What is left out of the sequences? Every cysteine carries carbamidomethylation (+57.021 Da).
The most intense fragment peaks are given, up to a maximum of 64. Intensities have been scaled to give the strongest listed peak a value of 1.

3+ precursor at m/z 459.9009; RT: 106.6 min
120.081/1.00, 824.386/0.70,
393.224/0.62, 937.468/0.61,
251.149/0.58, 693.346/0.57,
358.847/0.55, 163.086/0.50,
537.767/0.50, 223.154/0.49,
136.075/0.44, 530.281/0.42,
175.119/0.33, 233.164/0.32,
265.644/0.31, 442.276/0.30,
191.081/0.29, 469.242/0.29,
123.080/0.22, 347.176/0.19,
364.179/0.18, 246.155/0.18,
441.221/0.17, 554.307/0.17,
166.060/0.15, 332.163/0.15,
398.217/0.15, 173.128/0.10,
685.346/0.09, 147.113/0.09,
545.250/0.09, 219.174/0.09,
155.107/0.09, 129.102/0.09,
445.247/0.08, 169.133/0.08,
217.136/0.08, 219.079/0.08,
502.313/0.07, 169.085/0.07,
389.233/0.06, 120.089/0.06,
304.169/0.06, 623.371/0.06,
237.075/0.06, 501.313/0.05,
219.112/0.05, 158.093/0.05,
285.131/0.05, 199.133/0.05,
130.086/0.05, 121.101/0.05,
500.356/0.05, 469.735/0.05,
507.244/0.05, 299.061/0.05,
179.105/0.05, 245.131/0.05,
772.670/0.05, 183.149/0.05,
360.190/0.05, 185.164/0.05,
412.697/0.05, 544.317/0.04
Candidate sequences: {"[+43.0058]-FIHLMYHFAR": "99%"}
Modifications: carbamylation on the N-terminus | Molecular formula: C66H92N18O13S | Calculated mass: 1376.6812 Da | Matched intensity: 74% | Backbone bonds with an ion: 9 of 9 | Source protein: HAUS augmin-like complex subunit 6 (HAUS6, Q7Z4H7) | Location: 124-133 | Species: Homo sapiens
Fragment matches: 120.08: Imm-F, 824.39: y6, 393.22: y3, 937.47: y7, 251.15: int IH, 693.35: y5, 358.85: y8+++, 163.09: a1, 537.77: y8++, 223.15: int IH-CO, 136.08: Imm-Y, 530.28: y4, 175.12: y1, 265.64: y4++, 191.08: b1, 469.24: y7++, 347.18: y5++, 246.16: y2, 441.22: b3, 554.31: b4, 685.35: b5, 545.25: int HLMY, 217.14: int LM-CO, 219.11: int FA, 158.09: y1-NH3, 245.13: int LM, 412.70: y6++

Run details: The biological material was derived from Homo sapiens. Protease used: trypsin. Fragmented by HCD.